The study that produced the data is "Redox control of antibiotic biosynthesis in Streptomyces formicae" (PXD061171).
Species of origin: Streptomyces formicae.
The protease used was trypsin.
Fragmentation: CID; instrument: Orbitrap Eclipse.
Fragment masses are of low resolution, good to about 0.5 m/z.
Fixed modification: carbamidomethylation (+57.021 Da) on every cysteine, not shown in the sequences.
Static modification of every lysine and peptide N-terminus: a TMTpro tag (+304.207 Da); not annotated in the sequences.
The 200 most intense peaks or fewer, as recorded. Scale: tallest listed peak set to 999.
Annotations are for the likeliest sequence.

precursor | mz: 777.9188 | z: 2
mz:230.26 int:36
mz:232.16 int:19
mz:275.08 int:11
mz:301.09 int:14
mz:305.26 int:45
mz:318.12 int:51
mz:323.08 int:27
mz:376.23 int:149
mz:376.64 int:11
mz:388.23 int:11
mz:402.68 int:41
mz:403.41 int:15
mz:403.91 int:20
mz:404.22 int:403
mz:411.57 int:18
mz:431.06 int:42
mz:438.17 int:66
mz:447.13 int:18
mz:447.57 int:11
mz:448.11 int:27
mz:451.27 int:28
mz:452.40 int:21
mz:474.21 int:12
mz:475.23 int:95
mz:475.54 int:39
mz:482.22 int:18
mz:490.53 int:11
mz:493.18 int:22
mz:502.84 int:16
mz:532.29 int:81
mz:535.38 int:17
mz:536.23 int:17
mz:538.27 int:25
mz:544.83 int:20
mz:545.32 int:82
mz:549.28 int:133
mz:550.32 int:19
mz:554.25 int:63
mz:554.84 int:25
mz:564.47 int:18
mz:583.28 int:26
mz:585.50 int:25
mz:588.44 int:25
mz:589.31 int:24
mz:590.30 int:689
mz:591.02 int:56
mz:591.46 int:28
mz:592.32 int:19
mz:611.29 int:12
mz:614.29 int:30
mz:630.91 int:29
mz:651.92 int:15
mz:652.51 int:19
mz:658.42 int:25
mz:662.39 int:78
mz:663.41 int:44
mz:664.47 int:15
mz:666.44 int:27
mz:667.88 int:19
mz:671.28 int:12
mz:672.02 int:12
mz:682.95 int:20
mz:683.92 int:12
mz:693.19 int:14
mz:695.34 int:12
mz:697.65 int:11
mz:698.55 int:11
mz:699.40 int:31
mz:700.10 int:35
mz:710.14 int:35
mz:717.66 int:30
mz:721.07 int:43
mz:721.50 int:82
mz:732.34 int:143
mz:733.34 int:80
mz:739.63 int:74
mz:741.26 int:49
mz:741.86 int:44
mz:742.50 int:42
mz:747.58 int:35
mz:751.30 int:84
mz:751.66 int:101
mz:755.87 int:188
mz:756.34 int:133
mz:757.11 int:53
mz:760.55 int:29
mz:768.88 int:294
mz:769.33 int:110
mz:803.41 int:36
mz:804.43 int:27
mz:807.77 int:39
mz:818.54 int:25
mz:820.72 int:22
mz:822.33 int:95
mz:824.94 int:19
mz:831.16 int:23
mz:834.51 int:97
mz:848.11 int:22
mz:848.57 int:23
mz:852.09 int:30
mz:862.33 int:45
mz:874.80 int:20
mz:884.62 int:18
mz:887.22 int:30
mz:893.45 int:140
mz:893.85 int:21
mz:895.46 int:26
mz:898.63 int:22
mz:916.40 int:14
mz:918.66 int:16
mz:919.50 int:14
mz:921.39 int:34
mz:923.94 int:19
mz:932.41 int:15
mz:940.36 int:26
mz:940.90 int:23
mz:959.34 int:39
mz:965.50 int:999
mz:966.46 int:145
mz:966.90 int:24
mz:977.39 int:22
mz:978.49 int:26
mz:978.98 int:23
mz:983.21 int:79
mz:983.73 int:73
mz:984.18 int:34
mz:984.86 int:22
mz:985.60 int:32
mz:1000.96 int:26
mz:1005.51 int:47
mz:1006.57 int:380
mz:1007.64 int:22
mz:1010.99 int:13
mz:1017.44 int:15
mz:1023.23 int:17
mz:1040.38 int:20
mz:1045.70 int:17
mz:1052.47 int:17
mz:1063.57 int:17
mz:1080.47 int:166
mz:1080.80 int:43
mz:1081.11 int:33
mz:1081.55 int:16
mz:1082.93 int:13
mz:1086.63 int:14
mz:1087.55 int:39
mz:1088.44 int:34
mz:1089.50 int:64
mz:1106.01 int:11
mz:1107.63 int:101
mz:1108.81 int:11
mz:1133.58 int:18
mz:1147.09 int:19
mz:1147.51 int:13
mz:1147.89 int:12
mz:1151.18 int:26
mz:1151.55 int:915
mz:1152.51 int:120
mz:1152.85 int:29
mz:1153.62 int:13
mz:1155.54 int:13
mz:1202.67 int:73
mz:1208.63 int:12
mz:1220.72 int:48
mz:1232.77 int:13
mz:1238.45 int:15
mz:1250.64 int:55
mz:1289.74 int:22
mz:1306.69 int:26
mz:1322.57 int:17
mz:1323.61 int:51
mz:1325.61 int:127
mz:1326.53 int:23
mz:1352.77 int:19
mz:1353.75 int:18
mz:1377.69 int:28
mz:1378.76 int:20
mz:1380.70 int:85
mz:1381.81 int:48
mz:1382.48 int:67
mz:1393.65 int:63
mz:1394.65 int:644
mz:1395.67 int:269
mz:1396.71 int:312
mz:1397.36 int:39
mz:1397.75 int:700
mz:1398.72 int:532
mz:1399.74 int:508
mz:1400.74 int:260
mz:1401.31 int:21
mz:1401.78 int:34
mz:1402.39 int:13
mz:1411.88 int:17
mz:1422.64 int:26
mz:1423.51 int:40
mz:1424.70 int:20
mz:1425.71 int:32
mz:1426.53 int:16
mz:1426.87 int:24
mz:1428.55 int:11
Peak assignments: 549.28 y4, 662.39 y5 +I, 834.51 y7 +TA, 965.50 y8 +M, 1080.47 y9 +D, 1151.55 y10 +A, 404.22 b1 +V, 475.23 b2 +A, 590.30 b3 +D, 721.50 b4 +M, 822.33 b5 +T, 893.45 b6 +A, 1006.57 b7 +I, 1107.63 b8 +T, 1220.72 b9 +L, 1380.70 b10 +C, 318.12 y2-17, 532.29 y4-17, 1089.50 b8-18, 1202.67 b9-18, 376.23 a1, 768.88 precursor-18^2, 550.32 y4 isotope, 663.41 y5 isotope, 966.46 y8 isotope, 1007.64 b7 isotope, 1108.81 b8 isotope, 1152.51 y10 isotope, 1381.81 b10 isotope
Possible peptides:
  VADMTAITLCR: 99%
Elemental formula: C59[13C]7H116N16[15N]2O20S2
Precursor mass error: +0.0 ppm
From protein: Uridylate kinase (pyrH, A0A291QGT2)
Location: 206-216
Stretches of unproven order: none